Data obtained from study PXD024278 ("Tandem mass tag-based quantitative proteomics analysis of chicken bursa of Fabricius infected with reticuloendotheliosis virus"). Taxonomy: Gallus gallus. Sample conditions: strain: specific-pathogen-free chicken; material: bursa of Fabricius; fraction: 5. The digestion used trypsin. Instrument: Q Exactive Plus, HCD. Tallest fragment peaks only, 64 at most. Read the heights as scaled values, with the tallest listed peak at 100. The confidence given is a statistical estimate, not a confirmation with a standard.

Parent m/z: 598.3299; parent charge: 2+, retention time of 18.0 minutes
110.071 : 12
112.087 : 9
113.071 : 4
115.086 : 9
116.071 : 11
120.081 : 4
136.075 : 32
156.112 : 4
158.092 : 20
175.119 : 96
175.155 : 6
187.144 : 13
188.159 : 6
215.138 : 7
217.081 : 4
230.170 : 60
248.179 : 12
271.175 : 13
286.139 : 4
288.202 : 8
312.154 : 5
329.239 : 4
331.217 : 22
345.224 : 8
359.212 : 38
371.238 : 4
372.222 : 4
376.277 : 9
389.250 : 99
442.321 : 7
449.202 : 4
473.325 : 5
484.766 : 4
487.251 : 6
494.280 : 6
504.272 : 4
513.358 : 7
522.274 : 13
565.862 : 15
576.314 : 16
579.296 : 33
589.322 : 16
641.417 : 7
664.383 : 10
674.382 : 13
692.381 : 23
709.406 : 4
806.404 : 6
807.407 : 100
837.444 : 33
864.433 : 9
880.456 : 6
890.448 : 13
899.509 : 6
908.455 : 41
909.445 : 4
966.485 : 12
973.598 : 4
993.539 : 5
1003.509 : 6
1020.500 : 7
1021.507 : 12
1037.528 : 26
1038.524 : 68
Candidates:
1) [+229.1629]-EYGIDTIR, 99%
Mods: a TMT 6/10/11-plex tag on the N-terminus; Formula: C50[13C]4H87N12[15N]O17; Monoisotopic mass: 1194.6447 Da; Error: +0.4 ppm; Bond coverage: 7 of 7; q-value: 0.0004; From protein: leucine--tRNA ligase (LARS2, A0A8V0YV38); Residues: 664-671; Protein's organism: Gallus gallus; Neutral mass: 1194.645 Da
Ions assigned: 112.087: Imm-R-NH3, 136.075: Imm-Y, 158.092: y1-NH3, 175.119: y1, 187.144: TI-CO internal, 215.138: TI internal, 217.081: DT internal, 230.170: whole tag, 271.175: y2-NH3, 286.139: GID internal, 288.202: y2, 331.217: a1, 359.212: b1, 371.238: y3-H2O, 372.222: y3-NH3, 389.250: y3, 449.202: YGID internal, 487.251: y4-NH3, 494.280: a2, 504.272: y4, 522.274: b2, 579.296: b3, 589.322: parent-H2O^2, 664.383: a4, 674.382: y6, 692.381: b4, 807.407: b5, 837.444: y7, 880.456: a6, 890.448: b6-H2O, 908.455: b6